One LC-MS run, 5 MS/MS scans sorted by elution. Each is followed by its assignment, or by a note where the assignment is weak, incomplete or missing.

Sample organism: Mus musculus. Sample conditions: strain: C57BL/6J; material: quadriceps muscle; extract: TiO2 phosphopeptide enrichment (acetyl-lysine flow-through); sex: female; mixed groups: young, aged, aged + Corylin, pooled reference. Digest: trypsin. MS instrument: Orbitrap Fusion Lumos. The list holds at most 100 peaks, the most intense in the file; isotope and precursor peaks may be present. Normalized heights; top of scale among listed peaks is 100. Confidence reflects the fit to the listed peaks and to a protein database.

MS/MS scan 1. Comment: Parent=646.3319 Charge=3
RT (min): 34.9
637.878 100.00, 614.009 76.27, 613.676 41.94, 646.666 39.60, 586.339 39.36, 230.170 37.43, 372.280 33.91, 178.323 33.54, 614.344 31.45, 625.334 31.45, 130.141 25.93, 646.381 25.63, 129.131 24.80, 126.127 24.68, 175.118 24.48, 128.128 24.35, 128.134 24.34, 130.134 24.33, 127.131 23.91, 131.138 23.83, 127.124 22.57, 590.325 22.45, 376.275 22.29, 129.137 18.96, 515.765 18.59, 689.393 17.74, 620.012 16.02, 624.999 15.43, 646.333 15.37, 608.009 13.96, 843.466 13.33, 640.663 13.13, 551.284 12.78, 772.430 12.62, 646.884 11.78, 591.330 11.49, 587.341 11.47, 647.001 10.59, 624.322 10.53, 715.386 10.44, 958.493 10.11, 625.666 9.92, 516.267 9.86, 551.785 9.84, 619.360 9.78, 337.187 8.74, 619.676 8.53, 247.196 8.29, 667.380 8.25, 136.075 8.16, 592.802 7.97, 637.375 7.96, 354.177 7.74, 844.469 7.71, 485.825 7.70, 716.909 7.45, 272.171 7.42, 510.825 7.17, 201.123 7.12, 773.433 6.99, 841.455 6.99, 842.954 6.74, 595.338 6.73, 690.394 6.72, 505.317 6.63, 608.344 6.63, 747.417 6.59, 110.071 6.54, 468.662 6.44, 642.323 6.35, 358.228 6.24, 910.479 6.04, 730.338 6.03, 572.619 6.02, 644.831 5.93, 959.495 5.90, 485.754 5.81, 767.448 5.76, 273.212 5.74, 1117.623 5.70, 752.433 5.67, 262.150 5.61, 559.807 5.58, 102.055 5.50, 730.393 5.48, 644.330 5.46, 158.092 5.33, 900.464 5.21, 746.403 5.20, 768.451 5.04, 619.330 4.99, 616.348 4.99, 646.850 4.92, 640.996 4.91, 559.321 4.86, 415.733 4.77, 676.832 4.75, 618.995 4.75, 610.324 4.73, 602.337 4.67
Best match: (tmt)-QLDEK(lac)DAM(ox)VSQLSR (tentative, 40%)
Precursor neutral mass: 1935.974 Da
Assignments:
102.055 imm. E
126.127 reporter ion
127.124 reporter ion
127.131 reporter ion
128.128 reporter ion
128.134 reporter ion
129.131 reporter ion
129.137 reporter ion
130.134 reporter ion
130.141 reporter ion
131.138 reporter ion
158.092 y1-NH3
175.118 y1
230.170 cleaved tag
262.150 y2
358.228 b1
515.765 b6++
516.267 b6++ isotope
551.284 b7++
551.785 b7++ isotope
586.339 b3
587.341 b3 isotope
590.325 y5
591.330 y5 isotope
624.999 prec-CH4SO+++
625.334 prec-CH4SO+++ isotope
625.666 prec-CH4SO+++ 2nd isotope
640.663 prec-NH3+++
640.996 prec-NH3+++ isotope
646.333 prec+++
689.393 y6
690.394 y6 isotope
715.386 b4
772.430 y7-CH4SO
773.433 y7-CH4SO isotope
843.466 y8-CH4SO
844.469 y8-CH4SO isotope
958.493 y9-CH4SO
959.495 y9-CH4SO isotope

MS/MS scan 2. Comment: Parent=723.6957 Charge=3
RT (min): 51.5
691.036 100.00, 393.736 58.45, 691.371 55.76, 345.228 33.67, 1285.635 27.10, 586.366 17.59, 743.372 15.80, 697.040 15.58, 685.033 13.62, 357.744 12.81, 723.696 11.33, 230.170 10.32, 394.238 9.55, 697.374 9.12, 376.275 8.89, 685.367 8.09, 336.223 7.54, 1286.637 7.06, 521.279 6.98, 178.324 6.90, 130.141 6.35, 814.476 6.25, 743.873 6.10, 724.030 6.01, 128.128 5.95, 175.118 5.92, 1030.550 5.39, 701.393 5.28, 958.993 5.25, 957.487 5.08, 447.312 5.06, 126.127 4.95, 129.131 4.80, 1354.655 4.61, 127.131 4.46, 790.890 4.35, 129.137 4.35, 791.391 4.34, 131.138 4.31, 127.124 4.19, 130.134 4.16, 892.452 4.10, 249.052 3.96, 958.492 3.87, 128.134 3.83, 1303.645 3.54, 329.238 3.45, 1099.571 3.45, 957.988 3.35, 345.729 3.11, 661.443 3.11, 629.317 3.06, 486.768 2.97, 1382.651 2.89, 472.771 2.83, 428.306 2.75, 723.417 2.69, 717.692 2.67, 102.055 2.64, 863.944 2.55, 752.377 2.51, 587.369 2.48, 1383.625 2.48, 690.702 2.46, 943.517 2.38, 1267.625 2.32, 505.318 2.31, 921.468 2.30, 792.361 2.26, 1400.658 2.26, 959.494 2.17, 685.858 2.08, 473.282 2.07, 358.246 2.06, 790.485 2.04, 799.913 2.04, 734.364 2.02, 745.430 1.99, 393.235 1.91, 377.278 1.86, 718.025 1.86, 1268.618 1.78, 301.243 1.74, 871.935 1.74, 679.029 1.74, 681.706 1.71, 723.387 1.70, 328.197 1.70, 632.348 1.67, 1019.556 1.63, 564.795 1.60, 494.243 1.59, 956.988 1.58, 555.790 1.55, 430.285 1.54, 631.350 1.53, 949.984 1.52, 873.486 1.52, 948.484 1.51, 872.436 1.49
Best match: (tmt)-VVS(ph)RN(deam)GESSELDLQGIR (good, 90%)
Modified residues: a TMT 6/10/11-plex tag on the N-terminus, phosphorylation on S3 and deamidation on N5
Precursor neutral mass: 2168.065 Da
Assignments:
102.055 imm. E
126.127 reporter ion
127.124 reporter ion
127.131 reporter ion
128.128 reporter ion
128.134 reporter ion
129.131 reporter ion
129.137 reporter ion
130.134 reporter ion
130.141 reporter ion
131.138 reporter ion
175.118 y1
230.170 cleaved tag
301.243 a1
328.197 y3-NH3
329.238 b1
428.306 b2
473.282 y4
521.279 b8-H3PO4++
564.795 b9-H3PO4++
586.366 y5
587.369 y5 isotope
629.317 b10-H3PO4++
685.858 b11-H3PO4++
691.036 prec-H3PO4+++
691.371 prec-H3PO4+++ isotope
701.393 y6
717.692 prec-H2O+++
718.025 prec-H2O+++ isotope
723.696 prec+++
724.030 prec+++ isotope
743.372 b12-H3PO4++
743.873 b12-H3PO4++ isotope
792.361 b12++
799.913 b13-H3PO4++
814.476 y7
863.944 b14-H3PO4++
871.935 y16-H3PO4++
872.436 y16-H3PO4++ isotope
892.452 b15-H3PO4++
943.517 y8
1030.550 y9
1099.571 y10-H2O
1285.635 y12-H2O
1286.637 y12-H2O isotope
1303.645 y12
1400.658 y13-H2O

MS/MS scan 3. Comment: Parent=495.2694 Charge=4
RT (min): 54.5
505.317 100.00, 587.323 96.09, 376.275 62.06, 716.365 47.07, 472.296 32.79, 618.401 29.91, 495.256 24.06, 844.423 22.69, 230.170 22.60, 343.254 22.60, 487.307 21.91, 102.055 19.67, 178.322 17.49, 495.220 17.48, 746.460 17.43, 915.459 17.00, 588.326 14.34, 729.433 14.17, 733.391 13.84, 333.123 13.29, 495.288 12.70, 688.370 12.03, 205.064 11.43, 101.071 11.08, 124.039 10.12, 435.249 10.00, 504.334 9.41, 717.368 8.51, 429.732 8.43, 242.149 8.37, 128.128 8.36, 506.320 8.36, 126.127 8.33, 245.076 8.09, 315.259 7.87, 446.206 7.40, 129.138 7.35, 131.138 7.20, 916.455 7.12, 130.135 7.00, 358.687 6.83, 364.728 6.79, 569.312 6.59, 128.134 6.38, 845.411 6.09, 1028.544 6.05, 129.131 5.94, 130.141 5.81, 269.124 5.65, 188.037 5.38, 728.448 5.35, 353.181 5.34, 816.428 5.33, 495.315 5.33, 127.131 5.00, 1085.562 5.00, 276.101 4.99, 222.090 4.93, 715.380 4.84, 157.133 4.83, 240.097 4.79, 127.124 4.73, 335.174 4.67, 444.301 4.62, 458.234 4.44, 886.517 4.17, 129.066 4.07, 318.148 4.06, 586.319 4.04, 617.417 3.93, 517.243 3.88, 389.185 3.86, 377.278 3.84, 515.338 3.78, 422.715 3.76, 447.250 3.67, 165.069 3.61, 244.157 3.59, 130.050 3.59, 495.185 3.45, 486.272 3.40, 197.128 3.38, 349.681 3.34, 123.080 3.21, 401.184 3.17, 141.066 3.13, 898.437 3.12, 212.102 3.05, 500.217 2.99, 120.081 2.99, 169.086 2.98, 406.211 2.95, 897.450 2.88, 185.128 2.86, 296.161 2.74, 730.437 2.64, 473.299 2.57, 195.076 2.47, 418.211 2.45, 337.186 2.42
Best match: (tmt)-IEDEQALGM(ox)QLQ(deam)K(tmt) (firm, 98%)
Modified residues: a TMT 6/10/11-plex tag on the N-terminus, oxidation on M9, deamidation on Q12 and a TMT 6/10/11-plex tag on K13
Precursor neutral mass: 1977.048 Da
Assignments:
101.071 imm. Q
102.055 imm. E
126.127 reporter ion
127.124 reporter ion
127.131 reporter ion
128.128 reporter ion
128.134 reporter ion
129.131 reporter ion
129.138 reporter ion
130.135 reporter ion
130.141 reporter ion
131.138 reporter ion
157.133 AL-CO internal
185.128 AL internal
205.064 GM(ox) internal
230.170 cleaved tag
242.149 QL internal
245.076 ED internal
276.101 M(ox)Q internal
315.259 a1
318.148 LGM(ox) internal
333.123 GM(ox)Q internal
343.254 b1
376.275 y1
377.278 y1 isotope
389.185 M(ox)QL internal
444.301 a2
446.206 LGM(ox)Q internal
447.250 y5++
472.296 b2
473.299 b2 isotope
487.307 y2-H2O
505.317 y2
506.320 y2 isotope
569.312 b3-H2O
587.323 b3
588.326 b3 isotope
618.401 y3
688.370 a4
716.365 b4
717.368 b4 isotope
728.448 y4-H2O
729.433 y4-NH3
730.437 y4-NH3 isotope
746.460 y4
816.428 a5
844.423 b5
886.517 y6-CH4SO
897.450 b6-H2O
898.437 b6-NH3
915.459 b6
916.455 b6 isotope
1028.544 b7
1085.562 b8

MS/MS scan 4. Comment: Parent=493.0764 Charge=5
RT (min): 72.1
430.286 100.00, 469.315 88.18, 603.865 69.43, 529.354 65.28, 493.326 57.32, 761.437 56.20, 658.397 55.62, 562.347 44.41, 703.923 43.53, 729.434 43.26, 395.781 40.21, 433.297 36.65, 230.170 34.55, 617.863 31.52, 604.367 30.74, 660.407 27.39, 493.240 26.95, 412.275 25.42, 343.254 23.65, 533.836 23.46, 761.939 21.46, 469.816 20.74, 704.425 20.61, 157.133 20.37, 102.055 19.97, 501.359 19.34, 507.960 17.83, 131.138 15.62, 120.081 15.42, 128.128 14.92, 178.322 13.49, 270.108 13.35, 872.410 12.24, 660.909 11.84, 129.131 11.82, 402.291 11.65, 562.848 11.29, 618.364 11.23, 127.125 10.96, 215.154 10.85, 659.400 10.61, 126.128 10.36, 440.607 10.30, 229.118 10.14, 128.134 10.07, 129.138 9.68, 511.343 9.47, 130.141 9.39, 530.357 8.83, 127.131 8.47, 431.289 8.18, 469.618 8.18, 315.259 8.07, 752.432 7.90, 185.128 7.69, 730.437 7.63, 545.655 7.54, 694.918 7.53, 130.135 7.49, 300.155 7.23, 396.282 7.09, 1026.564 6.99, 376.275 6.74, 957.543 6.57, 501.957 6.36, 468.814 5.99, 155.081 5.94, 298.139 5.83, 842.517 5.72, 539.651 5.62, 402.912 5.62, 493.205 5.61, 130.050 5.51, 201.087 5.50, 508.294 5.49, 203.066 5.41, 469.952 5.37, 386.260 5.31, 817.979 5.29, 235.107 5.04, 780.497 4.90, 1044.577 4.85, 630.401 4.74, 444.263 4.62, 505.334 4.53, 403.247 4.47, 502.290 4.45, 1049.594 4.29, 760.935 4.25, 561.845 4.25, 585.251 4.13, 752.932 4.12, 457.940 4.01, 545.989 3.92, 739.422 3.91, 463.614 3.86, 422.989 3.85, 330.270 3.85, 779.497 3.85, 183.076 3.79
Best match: (tmt)-LSVEALN(deam)S(ph)LTGEFK(tmt)GK(tmt) (good, 85%)
Modified residues: a TMT 6/10/11-plex tag on the N-terminus, deamidation on N7, phosphorylation on S8, a TMT 6/10/11-plex tag on K14 and a TMT 6/10/11-plex tag on K16
Precursor neutral mass: 2460.346 Da
Assignments:
102.055 imm. E
120.081 imm. F
126.128 reporter ion
127.125 reporter ion
127.131 reporter ion
128.128 reporter ion
128.134 reporter ion
129.131 reporter ion
129.138 reporter ion
130.135 reporter ion
130.141 reporter ion
131.138 reporter ion
157.133 AL-CO internal
183.076 EA-H2O internal
185.128 AL internal
201.087 EA internal
229.118 VE internal
230.170 cleaved tag
300.155 VEA internal
315.259 a1
343.254 b1
376.275 y1
395.781 y3++
396.282 y3++ isotope
402.291 a2
412.275 b2-H2O
430.286 b2
431.289 b2 isotope
433.297 y2
469.315 y4++
469.816 y4++ isotope
501.359 a3
505.334 FK(tmt) internal
511.343 b3-H2O
529.354 b3
530.357 b3 isotope
533.836 y5++
562.347 y6++
562.848 y6++ isotope
603.865 y7-H2O++
604.367 y7-H2O++ isotope
630.401 a4
658.397 b4
659.400 b4 isotope
660.407 y8-H2O++
660.909 y8-H2O++ isotope
703.923 y9-H3PO4++
704.425 y9-H3PO4++ isotope
729.434 b5
730.437 b5 isotope
761.437 y10-H3PO4++
761.939 y10-H3PO4++ isotope
817.979 y11-H3PO4++
842.517 b6
957.543 b7
1026.564 b8-H3PO4

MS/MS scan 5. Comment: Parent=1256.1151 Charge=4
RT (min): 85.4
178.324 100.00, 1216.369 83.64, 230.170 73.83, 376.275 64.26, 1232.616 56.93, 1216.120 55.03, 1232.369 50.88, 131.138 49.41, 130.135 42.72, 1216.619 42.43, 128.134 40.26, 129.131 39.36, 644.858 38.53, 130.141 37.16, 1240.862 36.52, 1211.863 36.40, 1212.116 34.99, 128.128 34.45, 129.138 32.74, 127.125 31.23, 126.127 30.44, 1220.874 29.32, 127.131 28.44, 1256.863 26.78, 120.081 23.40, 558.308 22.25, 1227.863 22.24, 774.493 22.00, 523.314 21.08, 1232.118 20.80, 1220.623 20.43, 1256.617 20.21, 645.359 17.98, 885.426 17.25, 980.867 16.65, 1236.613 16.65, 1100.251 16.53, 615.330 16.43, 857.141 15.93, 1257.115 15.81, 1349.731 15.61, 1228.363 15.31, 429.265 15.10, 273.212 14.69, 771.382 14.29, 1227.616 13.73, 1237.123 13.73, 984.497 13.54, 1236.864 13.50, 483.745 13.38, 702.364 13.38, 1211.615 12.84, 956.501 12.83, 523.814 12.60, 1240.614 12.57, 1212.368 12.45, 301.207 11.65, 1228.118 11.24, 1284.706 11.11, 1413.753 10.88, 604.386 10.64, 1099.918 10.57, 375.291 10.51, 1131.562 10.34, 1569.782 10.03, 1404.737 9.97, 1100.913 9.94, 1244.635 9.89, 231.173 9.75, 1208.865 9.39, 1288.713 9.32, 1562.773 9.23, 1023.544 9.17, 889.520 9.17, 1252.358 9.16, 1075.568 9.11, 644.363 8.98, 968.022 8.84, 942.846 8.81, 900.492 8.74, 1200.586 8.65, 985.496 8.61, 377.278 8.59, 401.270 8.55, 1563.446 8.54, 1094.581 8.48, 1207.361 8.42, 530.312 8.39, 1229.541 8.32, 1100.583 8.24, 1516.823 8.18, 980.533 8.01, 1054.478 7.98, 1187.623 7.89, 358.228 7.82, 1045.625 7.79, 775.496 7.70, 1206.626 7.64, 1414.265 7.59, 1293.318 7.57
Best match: (tmt)-AGAEGSSNVFSM(ox)FDQT(ph)QIQEFK(tmt)EAFTVIDQN(deam)RDGIIDK(tmt) with an M+1 precursor (good, 85%)
Modified residues: a TMT 6/10/11-plex tag on the N-terminus, oxidation on M12, phosphorylation on T16, a TMT 6/10/11-plex tag on K22, deamidation on N31 and a TMT 6/10/11-plex tag on K38
Precursor neutral mass: 5020.431 Da (M+1 peak)
Assignments:
120.081 imm. F
126.127 reporter ion
127.125 reporter ion
127.131 reporter ion
128.128 reporter ion
128.134 reporter ion
129.131 reporter ion
129.138 reporter ion
130.135 reporter ion
130.141 reporter ion
131.138 reporter ion
230.170 cleaved tag
231.173 cleaved tag isotope
273.212 a1
301.207 b1
358.228 b2
376.275 y1
377.278 y1 isotope
401.270 a3
429.265 b3
523.314 y7++
523.814 y7++ isotope
530.312 a4
558.308 b4
604.386 y3
615.330 b5
644.858 y9++
645.359 y9++ isotope
702.364 b6
771.382 b7-H2O
774.493 y5
775.496 y5 isotope
885.426 b8-H2O
889.520 y6
968.022 y15++
984.497 b9-H2O
985.496 b9-H2O isotope
1023.544 y16-H2O++
1045.625 y7
1131.562 b10-H2O
1236.613 b11
1284.706 y18++
1288.713 y9
1404.737 y20-NH3++
1516.823 y11